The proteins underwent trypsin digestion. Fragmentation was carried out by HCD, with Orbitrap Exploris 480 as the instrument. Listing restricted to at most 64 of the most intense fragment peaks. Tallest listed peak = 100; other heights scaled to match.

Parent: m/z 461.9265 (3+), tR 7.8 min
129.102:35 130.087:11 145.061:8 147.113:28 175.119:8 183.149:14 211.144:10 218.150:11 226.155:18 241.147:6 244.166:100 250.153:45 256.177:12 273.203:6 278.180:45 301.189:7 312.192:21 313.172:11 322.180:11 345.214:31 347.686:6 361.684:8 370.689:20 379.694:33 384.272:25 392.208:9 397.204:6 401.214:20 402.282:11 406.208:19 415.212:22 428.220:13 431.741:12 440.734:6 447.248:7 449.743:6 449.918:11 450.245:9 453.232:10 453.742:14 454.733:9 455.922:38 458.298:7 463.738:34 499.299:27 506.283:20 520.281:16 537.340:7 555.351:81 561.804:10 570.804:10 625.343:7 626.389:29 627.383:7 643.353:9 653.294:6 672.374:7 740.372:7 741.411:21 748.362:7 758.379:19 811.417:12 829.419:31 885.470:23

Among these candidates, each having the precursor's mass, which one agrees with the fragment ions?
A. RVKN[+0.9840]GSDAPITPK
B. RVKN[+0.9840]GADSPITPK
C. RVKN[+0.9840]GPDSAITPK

A - RVKN[+0.9840]GSDAPITPK. b and y ions that find a matching peak: 22 for A, 16 for B and 13 for C.

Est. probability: 99%
Assigned peaks: 129.102 [y1-H2O] | 130.087 [y1-NH3] | 145.061 [int. GS] | 147.113 [y1] | 183.149 [int. PI-CO] | 211.144 [int. PI] | 226.155 [y2-H2O] | 241.147 [b4-H2O++] | 244.166 [y2] | 250.153 [b4++] | 256.177 [b2] | 278.180 [y5++] | 312.192 [int. PIT] | 313.172 [b6-H2O++] | 322.180 [b6++] | 345.214 [y3] | 370.689 [b7-H2O++] | 379.694 [b7++] | 384.272 [b3] | 406.208 [b8-H2O++] | 415.212 [b8++] | 454.733 [b9-H2O++] | 455.922 [p-H2O+++] | 458.298 [y4] | 463.738 [b9++] | 499.299 [b4] | 520.281 [b10++] | 537.340 [y5-H2O] | 555.351 [y5] | 561.804 [b11-H2O++] | 570.804 [b11++] | 625.343 [b6-H2O] | 626.389 [y6] | 643.353 [b6] | 740.372 [b7-H2O] | 741.411 [y7] | 758.379 [b7] | 829.419 [b8] | 885.470 [y9]